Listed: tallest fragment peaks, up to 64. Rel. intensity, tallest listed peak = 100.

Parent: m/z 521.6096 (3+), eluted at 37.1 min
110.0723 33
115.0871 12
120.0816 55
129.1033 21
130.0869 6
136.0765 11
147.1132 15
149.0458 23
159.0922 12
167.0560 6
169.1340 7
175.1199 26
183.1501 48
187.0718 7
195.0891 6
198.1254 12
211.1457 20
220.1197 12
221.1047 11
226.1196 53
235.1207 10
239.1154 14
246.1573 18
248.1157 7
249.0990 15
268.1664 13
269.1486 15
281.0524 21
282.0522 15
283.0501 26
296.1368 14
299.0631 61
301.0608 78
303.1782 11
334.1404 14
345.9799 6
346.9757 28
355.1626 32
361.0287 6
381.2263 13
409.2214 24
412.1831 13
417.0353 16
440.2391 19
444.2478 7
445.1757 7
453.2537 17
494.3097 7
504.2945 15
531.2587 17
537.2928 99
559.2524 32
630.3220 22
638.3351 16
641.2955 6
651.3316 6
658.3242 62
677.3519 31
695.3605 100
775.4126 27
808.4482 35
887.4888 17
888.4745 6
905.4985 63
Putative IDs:
1. PQEGFVPLGTPHQR: very high
Modifications: none
Chemical formula: C70H107N21O20
Theoretical neutral mass: 1561.8001 Da
Mass error: +4.4 ppm
Share of listed intensity explained: 60%
Bond coverage: 12 of 13
Protein match: Stabilizer of axonemal microtubules 5 (SAXO5, Q8NA69)
Taxon: Homo sapiens
Measured neutral mass: 1561.807 Da
Order not shown by the fragments: P1-Q2
Assigned peaks: H immonium = 110.07, F immonium = 120.08, y(1) = 175.12, internal PL-CO = 183.15, internal EG = 187.07, a(2) = 198.13, internal PL = 211.15, b(2) = 226.12, internal PH = 235.12, internal PLG = 268.17, y(4)²⁺ = 269.15, y(2) = 303.18, internal EGF = 334.14, b(3) = 355.16, b(4) = 412.18, y(3) = 440.24, y(8)-H2O²⁺ = 444.25, y(8)²⁺ = 453.25, a(5) = 531.26, y(4) = 537.29, b(5) = 559.25, y(5) = 638.34, b(6)-NH3 = 641.30, b(6) = 658.32, y(6)-H2O = 677.35, y(6) = 695.36, y(7) = 808.45, y(8)-H2O = 887.49, y(8)-NH3 = 888.47, y(8) = 905.50

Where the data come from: The sample was obtained from Homo sapiens. Fragmentation was done with HCD.